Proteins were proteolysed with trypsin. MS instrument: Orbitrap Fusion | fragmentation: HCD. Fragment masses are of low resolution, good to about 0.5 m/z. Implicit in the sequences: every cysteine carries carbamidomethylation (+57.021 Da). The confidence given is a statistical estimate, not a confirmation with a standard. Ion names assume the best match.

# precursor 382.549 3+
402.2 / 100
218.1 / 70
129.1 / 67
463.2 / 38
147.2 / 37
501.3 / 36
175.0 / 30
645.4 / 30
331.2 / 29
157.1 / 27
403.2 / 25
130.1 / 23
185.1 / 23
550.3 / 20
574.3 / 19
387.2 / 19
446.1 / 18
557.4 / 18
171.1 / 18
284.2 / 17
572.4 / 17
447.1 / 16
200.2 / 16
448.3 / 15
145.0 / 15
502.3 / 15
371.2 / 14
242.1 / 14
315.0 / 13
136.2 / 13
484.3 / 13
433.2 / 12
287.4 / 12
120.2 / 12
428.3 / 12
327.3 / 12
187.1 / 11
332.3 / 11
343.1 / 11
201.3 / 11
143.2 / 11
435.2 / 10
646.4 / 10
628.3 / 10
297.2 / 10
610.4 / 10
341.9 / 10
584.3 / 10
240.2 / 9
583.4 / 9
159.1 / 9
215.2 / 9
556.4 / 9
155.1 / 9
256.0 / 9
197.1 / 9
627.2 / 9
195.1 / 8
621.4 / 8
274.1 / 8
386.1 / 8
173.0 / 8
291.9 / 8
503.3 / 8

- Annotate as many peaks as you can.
  y1 +K	147.2
y2 +A	218.1
y3 +L	331.2
y4 +A	402.2
y5 +V	501.3
y6 +A	572.4
b3++ +KMG	159.1
b4 +E	446.1
b5 +Q	574.3
y1-H2O	129.1
b2-H2O	242.1
y4 M+1	403.2
y5 M+1	502.3

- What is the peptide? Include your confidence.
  {"KMGEQAVALAK": "confident, 99%"}

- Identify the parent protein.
  propionyl-CoA carboxylase (KEC54_16665, A0AAX3W9I0), residues 254 to 264; number of other genes with the same peptide: 1.